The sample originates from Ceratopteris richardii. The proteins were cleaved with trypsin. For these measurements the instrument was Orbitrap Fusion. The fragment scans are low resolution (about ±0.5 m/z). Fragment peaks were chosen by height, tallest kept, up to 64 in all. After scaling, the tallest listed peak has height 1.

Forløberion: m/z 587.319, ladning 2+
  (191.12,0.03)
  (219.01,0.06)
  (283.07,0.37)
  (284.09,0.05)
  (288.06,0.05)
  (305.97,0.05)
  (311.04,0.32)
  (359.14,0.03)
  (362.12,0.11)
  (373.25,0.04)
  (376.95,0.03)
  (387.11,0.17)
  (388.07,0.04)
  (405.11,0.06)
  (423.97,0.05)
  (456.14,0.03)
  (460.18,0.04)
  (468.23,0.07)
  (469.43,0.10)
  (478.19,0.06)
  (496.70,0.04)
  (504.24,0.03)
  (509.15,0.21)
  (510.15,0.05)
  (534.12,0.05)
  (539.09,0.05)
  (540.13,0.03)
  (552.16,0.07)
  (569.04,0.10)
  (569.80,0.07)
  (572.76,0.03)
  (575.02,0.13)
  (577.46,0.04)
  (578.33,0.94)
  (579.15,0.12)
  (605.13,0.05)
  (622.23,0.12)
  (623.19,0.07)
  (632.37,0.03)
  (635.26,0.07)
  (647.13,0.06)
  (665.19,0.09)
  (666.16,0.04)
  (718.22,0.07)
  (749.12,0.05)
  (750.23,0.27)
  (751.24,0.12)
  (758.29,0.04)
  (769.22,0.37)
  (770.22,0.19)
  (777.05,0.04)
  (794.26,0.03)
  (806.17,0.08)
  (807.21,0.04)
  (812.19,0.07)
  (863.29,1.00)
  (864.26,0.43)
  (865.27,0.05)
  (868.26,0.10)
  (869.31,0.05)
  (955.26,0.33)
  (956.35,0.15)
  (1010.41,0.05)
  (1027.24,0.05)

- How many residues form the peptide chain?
  Its length is 10 residues.

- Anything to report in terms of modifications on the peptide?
  The answer is no.

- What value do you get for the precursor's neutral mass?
  Take the m/z, subtract 1.00728, multiply what remains by 2, and you get 1172.623 Da.

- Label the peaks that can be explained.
  219.01 (b2), 288.06 (b3-H2O), 305.97 (b3), 362.12 (y3), 387.11 (b4-H2O), 405.11 (b4), 478.19 (y8 2+), 509.15 (y4), 510.15 (y4 isotope), 534.12 (b5-H2O), 552.16 (b5), 578.33 (precursor-H2O 2+), 605.13 (y5-NH3), 622.23 (y5), 647.13 (b6-H2O), 665.19 (b6), 666.16 (b6 isotope), 769.22 (y6), 770.22 (y6 isotope), 794.26 (b7-H2O), 812.19 (b7), 868.26 (y7), 869.31 (y7 isotope), 955.26 (y8), 956.35 (y8 isotope), 1010.41 (b9-NH3)

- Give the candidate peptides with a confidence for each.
  #1 AFSVFLFNTK [0.99]

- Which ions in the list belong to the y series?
  y3, y4, y5, y6, y7 and y8.